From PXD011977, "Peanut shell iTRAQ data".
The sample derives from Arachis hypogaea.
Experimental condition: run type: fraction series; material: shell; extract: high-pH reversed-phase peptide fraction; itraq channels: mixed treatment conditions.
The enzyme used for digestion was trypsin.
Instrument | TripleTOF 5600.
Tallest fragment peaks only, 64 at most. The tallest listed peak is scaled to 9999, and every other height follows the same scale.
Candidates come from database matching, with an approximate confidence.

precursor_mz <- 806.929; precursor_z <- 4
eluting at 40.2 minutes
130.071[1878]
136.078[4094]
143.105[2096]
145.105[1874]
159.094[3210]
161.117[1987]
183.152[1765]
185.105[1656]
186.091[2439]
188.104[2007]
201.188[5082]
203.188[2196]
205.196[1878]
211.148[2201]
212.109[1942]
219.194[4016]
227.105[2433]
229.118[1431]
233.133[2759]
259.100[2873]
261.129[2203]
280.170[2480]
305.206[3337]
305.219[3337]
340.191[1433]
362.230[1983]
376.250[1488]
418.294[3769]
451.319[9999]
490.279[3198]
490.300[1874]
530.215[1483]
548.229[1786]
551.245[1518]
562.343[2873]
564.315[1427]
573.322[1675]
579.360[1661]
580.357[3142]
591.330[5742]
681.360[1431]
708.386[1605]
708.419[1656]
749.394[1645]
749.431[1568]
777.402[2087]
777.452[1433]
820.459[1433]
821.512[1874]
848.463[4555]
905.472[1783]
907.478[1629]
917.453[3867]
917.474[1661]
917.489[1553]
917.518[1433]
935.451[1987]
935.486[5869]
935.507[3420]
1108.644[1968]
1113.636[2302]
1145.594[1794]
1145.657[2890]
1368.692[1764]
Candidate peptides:
1. [iTRAQ8plex]-GQTWASPILGQGQLDPYATDLEQK[iTRAQ8plex]	0.90
Mods: an iTRAQ 8-plex tag on the N-terminus and an iTRAQ 8-plex tag on K24; Intensity explained: 32%; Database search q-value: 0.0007; Measured neutral mass: 3223.687 Da
Peak labels:
Imm-Y: 136.08
Imm-W: 159.09
b1: 362.23
y1: 451.32
b2: 490.30
y2-NH3: 562.34
b3-H2O: 573.32
b3: 591.33
y3: 708.42
a5: 820.46
y4: 821.51
b5: 848.46
b6-H2O: 917.47
b6: 935.49
y18 2+: 1145.59